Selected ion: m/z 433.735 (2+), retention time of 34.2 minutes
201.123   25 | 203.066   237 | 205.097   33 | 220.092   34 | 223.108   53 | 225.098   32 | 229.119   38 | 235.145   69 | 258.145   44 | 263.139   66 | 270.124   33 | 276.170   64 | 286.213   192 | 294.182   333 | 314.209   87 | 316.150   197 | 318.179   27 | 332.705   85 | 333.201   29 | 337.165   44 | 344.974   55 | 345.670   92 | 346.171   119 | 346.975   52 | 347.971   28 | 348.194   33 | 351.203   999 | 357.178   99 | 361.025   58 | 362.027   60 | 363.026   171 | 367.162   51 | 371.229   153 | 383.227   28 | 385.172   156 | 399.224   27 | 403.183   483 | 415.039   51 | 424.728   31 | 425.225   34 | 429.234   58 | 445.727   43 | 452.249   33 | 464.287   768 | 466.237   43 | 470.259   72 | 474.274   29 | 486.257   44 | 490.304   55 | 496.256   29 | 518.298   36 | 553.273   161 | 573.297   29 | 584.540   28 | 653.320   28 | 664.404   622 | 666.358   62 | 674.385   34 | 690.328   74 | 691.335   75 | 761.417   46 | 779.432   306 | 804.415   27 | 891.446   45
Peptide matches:
1. SDK[Lactyl]LGFK (more likely than not, 75%)
Neutral mass: 865.455 Da
Peak labels:
201.123   25 <none> | 203.066   237 <b2> | 205.097   33 <int(GF)> | 220.092   34 <none> | 223.108   53 <none> | 225.098   32 <none> | 229.119   38 <none> | 235.145   69 <none> | 258.145   44 <none> | 263.139   66 <none> | 270.124   33 <none> | 276.170   64 <y2-H2O> | 286.213   192 <int(K[Lactyl]L-CO)> | 294.182   333 <y2> | 314.209   87 <int(K[Lactyl]L)> | 316.150   197 <int(DK[Lactyl])> | 318.179   27 <int(LGF)> | 332.705   85 <y5 2+> | 333.201   29 <none> | 337.165   44 <none> | 344.974   55 <none> | 345.670   92 <none> | 346.171   119 <none> | 346.975   52 <none> | 347.971   28 <none> | 348.194   33 <none> | 351.203   999 <y3> | 357.178   99 <none> | 361.025   58 <none> | 362.027   60 <none> | 363.026   171 <none> | 367.162   51 <none> | 371.229   153 <int(K[Lactyl]LG)> | 383.227   28 <none> | 385.172   156 <b3-H2O> | 399.224   27 <none> | 403.183   483 <b3> | 415.039   51 <none> | 424.728   31 <p-H2O 2+> | 425.225   34 <p-NH3 2+> | 429.234   58 <int(DK[Lactyl]L)> | 445.727   43 <none> | 452.249   33 <none> | 464.287   768 <y4> | 466.237   43 <none> | 470.259   72 <none> | 474.274   29 <none> | 486.257   44 <int(DK[Lactyl]LG)> | 490.304   55 <none> | 496.256   29 <none> | 518.298   36 <int(K[Lactyl]LGF)> | 553.273   161 <none> | 573.297   29 <none> | 584.540   28 <none> | 653.320   28 <none> | 664.404   622 <y5> | 666.358   62 <none> | 674.385   34 <none> | 690.328   74 <none> | 691.335   75 <none> | 761.417   46 <y6-H2O> | 779.432   306 <y6> | 804.415   27 <none> | 891.446   45 <none>

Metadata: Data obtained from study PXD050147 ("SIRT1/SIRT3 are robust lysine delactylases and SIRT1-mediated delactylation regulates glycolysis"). Sample species: Homo sapiens. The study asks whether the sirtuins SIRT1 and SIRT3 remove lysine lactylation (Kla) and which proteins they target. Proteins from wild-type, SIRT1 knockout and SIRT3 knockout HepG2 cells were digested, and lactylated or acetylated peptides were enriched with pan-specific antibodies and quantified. Sample conditions: strain: HepG2; material: cells; health: hepatoblastoma; genotype: SIRT1 knockout; extract: lysine lactylation peptide enrichment (pan anti-Kla). The proteins underwent trypsin digestion. Instrument: Q Exactive HF (fragmentation by HCD).